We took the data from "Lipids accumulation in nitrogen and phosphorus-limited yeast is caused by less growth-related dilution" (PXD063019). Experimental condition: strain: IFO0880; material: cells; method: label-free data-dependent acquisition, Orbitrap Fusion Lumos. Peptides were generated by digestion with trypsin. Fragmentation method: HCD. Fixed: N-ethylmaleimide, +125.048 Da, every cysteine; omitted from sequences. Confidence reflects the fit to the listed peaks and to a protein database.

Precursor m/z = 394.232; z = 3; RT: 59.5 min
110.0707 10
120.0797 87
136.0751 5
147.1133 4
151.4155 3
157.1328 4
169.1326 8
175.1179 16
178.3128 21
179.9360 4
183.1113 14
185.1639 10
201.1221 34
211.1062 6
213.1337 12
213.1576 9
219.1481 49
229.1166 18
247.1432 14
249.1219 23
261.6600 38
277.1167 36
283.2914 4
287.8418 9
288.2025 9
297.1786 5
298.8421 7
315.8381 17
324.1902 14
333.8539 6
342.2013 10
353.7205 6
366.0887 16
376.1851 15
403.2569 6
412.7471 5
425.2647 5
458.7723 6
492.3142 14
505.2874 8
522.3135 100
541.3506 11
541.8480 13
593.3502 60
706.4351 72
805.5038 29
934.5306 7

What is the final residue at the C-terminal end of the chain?
R (arginine).

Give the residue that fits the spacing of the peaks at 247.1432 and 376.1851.
Between the peaks lies a gap of 129.0419, matching glutamate (E), for which the residue mass is 129.0426.

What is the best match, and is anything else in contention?
VFEVLAPHLR
ID confidence: near certain
Next best: none in contention

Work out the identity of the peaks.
[(522.3135, "y_4"), (120.0797, "imm. F"), (706.4351, "y_6"), (593.3502, "y_5"), (219.1481, "a_2"), (261.6600, "y_4 2+"), (277.1167, "int(FE)"), (201.1221, "int(EV-CO)"), (805.5038, "y_7"), (249.1219, "int(FE-CO)"), (229.1166, "int(EV)"), (175.1179, "y_1"), (376.1851, "b_3"), (324.1902, "int(EVL-H2O)"), (247.1432, "b_2"), (213.1337, "y_3 2+"), (185.1639, "int(VL-CO)"), (110.0707, "imm. H"), (342.2013, "int(EVL)"), (288.2025, "y_2"), (213.1576, "int(VL)"), (505.2874, "y_4-NH3"), (353.7205, "y_6 2+"), (403.2569, "y_7 2+"), (458.7723, "y_8-H2O 2+"), (211.1062, "int(EV-H2O)"), (297.1786, "y_5 2+"), (425.2647, "y_3")]

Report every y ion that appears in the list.
y1, y2, y3, y4, y5, y6 and y7.

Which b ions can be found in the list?
b2 and b3.